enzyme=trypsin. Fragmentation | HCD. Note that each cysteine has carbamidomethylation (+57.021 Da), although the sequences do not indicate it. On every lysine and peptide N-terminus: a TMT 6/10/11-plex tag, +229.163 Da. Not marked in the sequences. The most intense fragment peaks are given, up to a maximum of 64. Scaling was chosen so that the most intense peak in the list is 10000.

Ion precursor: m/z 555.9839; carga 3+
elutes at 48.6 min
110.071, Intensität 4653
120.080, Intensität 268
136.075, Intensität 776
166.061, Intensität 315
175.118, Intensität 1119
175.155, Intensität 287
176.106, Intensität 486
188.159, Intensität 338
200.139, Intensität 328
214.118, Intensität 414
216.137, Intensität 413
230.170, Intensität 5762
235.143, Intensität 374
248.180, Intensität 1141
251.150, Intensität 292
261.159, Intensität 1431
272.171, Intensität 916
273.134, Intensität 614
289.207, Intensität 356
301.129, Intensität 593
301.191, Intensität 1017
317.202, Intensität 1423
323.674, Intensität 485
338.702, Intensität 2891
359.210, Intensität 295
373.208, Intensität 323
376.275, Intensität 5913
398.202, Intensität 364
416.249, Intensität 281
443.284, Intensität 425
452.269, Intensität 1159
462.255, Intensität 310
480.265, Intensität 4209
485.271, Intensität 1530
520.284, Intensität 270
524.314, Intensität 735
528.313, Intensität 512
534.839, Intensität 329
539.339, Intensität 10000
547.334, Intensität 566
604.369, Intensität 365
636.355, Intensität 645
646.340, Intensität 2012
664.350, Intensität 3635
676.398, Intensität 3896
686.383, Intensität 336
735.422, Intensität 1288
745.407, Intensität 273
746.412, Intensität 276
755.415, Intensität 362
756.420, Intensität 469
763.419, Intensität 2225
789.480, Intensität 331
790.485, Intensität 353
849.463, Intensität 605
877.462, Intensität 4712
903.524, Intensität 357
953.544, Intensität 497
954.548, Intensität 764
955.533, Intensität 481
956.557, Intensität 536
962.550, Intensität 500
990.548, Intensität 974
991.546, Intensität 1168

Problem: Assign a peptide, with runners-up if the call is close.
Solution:
* SYPSVNIHYK [99%]

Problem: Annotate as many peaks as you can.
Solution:
  110.07 imm. H
  136.08 imm. Y
  214.12 int VN
  230.17 intact tag
  251.15 int IH
  273.13 int HY-28
  289.21 a(1)
  301.13 int HY
  317.20 b(1)
  338.70 y(3)^2
  376.28 y(1)
  398.20 int PSVN
  452.27 y(5)^2
  462.26 b(2)-18
  480.27 b(2)
  539.34 y(2)
  636.36 a(4)
  646.34 b(4)-18
  664.35 b(4)
  676.40 y(3)
  735.42 a(5)
  745.41 b(5)-18
  763.42 b(5)
  789.48 y(4)
  849.46 a(6)
  877.46 b(6)
  903.52 y(5)
  962.55 a(7)
  990.55 b(7)
  991.55 b(7) 13C